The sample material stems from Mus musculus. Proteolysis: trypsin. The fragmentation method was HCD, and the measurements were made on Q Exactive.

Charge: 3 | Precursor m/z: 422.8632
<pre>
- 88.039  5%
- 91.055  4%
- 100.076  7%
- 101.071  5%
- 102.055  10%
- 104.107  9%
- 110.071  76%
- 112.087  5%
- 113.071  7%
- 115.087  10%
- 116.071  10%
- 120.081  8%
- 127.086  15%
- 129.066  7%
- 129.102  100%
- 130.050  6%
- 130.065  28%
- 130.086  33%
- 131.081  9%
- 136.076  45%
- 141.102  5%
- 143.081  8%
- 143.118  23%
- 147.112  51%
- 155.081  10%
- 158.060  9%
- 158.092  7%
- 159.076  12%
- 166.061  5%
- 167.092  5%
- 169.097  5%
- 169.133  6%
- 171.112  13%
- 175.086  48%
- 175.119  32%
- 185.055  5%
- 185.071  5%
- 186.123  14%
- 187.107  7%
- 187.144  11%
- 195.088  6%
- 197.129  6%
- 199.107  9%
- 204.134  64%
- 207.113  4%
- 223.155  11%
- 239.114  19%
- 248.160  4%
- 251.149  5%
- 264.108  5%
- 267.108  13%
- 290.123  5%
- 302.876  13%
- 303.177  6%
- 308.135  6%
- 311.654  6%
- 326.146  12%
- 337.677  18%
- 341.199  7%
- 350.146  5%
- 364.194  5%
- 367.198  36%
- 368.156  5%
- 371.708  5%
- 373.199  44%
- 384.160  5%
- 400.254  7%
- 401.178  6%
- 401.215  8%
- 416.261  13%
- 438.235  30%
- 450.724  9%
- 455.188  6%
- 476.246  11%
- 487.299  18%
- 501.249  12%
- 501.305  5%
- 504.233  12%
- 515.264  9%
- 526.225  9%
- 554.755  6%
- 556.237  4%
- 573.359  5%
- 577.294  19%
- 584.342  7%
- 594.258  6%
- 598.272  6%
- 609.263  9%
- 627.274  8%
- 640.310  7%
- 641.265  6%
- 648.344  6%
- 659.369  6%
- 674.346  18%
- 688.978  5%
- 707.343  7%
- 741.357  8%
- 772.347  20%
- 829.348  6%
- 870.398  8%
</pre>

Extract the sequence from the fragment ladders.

Given a precursor m/z of 422.8632 and a charge of 3+, the neutral mass equals 1265.568 Da.

The y-ion series, read from the C-terminus, with a start of 19.018 (water plus a proton):
y1 147.112: +128.094 = K
y2 204.134: +57.022 = G
y3 367.198: +163.064 = Y
y4 438.235: +71.037 = A
y? 640.310: +202.075 = a mass that would fit A + M, or D + S
y? 741.357: +101.047 = T
y? 870.398: +129.041 = E
Spacing between the final y ion and MH+: 396.18 = unidentified residues

Reading the b ions from the N-terminus, with a proton (1.007) as the start:
b2 159.076: +158.069 = a mass that would fit A + S, or G + T
b? 526.225: +367.149 = unidentified residues
b? 627.274: +101.049 = T
b? 829.348: +202.074 = a mass that would fit A + M, or D + S

Across the two ladders, b 159.076 to the complement of y 870.398: 238.11 = a mass that would fit H + T

Together the steps give [158.069][238.11]ET[202.074]AYGK, with each open stretch written as its mass.

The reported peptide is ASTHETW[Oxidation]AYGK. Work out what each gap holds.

AS accounts for the 158.069 gap (calc. 158.069).
TH accounts for the 238.11 gap (calc. 238.107).
W[Oxidation] accounts for the 202.074 gap (calc. 202.074).
The peptide's calculated mass is 1265.568 Da.

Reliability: very likely
Assigned peaks: {"129.10": "y1-H2O", "110.07": "Imm-H", "204.13": "y2", "147.11": "y1", "136.08": "Imm-Y", "367.20": "y3", "130.09": "y1-NH3", "438.24": "y4", "186.12": "y2-H2O", "504.23": "y8^2", "159.08": "b2", "326.15": "int STH", "102.06": "Imm-E", "526.23": "b5", "609.26": "b6-H2O", "131.08": "a2", "627.27": "b6", "741.36": "y6", "870.40": "y7", "640.31": "y5", "187.11": "y2-NH3", "455.19": "int STHE", "598.27": "y10^2", "554.76": "y9^2", "829.35": "b7", "308.14": "int STH-H2O", "350.15": "int THE-H2O", "368.16": "int THE"}